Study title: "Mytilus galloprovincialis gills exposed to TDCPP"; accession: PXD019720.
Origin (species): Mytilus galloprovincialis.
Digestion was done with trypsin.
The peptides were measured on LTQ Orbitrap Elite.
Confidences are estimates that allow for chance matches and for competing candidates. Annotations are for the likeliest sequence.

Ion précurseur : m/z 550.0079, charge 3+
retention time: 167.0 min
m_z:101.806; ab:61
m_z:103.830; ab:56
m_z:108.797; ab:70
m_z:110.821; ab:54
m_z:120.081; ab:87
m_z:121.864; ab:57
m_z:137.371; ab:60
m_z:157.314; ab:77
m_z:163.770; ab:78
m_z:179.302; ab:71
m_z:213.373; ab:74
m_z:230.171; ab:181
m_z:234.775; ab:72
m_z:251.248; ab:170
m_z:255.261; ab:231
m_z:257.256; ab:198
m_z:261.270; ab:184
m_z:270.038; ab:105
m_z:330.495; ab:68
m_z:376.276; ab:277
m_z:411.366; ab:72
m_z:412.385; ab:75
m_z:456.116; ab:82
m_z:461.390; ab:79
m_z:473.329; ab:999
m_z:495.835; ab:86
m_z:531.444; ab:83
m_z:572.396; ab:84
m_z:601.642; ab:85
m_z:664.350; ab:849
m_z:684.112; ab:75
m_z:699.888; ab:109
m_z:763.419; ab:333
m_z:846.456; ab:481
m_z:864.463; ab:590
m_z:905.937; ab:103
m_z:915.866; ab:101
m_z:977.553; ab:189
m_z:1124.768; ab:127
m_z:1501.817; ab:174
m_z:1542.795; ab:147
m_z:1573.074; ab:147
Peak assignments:
376.276	y1
473.329	y2
572.396	y3
664.350	b4
763.419	b5
864.463	b6
977.553	b7
846.456	b6-H2O
120.081	imm(F)
230.171	tag ion
Likeliest peptide: [TMT6plex]-ATFDVTLVVPK[TMT6plex] - 99%
PTMs: a TMT 6/10/11-plex tag on the N-terminus and a TMT 6/10/11-plex tag on K11; Calculated mass: 1647.0013 Da; Precursor error: +0.4 ppm; Share of listed intensity explained: 56%; Backbone bonds with an ion: 7 of 10; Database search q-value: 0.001; From protein: Aminopeptidase (MGAL_10B019629, A0A8B6D196); Precursor neutral mass: 1647.002 Da